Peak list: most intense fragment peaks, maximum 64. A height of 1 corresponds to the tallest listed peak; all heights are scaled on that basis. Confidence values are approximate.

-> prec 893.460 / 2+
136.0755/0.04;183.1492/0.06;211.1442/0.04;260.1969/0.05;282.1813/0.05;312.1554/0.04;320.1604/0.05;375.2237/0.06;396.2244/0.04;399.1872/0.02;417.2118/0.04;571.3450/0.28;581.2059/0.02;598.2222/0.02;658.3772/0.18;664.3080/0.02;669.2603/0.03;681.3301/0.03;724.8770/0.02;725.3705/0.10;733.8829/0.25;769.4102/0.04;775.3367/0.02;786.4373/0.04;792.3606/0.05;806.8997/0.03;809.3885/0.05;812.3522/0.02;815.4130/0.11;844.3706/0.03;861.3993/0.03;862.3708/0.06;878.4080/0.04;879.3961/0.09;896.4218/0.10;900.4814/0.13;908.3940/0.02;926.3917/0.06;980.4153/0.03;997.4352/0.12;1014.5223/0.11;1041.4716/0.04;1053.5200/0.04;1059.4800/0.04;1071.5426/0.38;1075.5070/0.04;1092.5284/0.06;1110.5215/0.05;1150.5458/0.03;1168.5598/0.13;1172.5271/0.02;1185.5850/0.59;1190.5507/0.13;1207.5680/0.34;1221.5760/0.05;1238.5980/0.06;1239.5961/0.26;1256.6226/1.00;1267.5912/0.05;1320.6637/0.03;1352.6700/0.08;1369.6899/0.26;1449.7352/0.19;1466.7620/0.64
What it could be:
1. [Carbamyl]-LYPIANGNNQSPVDIK | favoured, 75%
Precursor neutral mass: 1784.905 Da
Interpreted peaks: [(136.08, "immonium Y"), (183.15, "PI-CO internal"), (211.14, "PI internal"), (260.20, "y2"), (282.18, "PIA internal"), (312.16, "PVD internal"), (320.16, "b2"), (375.22, "y3"), (396.22, "PIAN internal"), (399.19, "SPVD internal"), (417.21, "b3"), (571.35, "y5"), (658.38, "y6"), (724.88, "y14-H2O++"), (725.37, "y14-NH3++"), (733.88, "y14++"), (769.41, "y7-NH3"), (786.44, "y7"), (806.90, "y15-NH3++"), (815.41, "y15++"), (900.48, "y8"), (1014.52, "y9"), (1071.54, "y10"), (1168.56, "y11-NH3"), (1185.59, "y11"), (1239.60, "y12-NH3"), (1256.62, "y12"), (1352.67, "y13-NH3"), (1449.74, "y14-NH3"), (1466.76, "y14")]

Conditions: Taxon: Homo sapiens. Conditions of this sample: material: synovial tissue biopsy; clinical group: rheumatoid arthritis, lymphoid pathotype; treatment: none (treatment-naive); extract: total proteome. Cleavage enzyme: trypsin. Instrument for these spectra: Q Exactive.